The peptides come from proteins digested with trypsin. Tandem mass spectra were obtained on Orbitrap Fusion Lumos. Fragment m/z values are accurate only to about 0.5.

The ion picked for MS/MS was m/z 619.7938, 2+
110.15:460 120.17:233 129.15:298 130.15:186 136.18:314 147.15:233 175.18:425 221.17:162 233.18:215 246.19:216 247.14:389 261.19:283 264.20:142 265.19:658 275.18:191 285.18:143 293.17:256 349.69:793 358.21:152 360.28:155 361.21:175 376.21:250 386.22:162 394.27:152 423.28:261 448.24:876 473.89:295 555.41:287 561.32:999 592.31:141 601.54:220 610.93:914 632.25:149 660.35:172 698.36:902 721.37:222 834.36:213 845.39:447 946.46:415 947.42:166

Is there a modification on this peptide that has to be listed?
No, none to report.

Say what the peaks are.
175.18 y1 | 361.21 y3 | 448.24 y4 | 561.32 y5 | 698.36 y6 | 349.69 y6 2+ | 845.39 y7 | 423.28 y7 2+ | 946.46 y8 | 473.89 y8 2+ | 555.41 y9 2+ | 293.17 b2 | 394.27 b3 | 275.18 b2-H2O | 376.21 b3-H2O | 660.35 b5-H2O | 265.19 a2 | 610.93 p-H2O 2+ | 110.15 immonium H | 120.17 immonium F | 136.18 immonium Y | 947.42 y8 13C

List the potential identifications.
  EYTFHISGER 99%

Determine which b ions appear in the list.
b2 and b3.

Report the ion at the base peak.
m/z 561.32 = y5; the last 5 residues (ISGER), charge 1+.

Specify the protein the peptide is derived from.
Putative nuclease SbcCD D subunit (SPN3US_0027, G5DEC0), residues 318 to 327.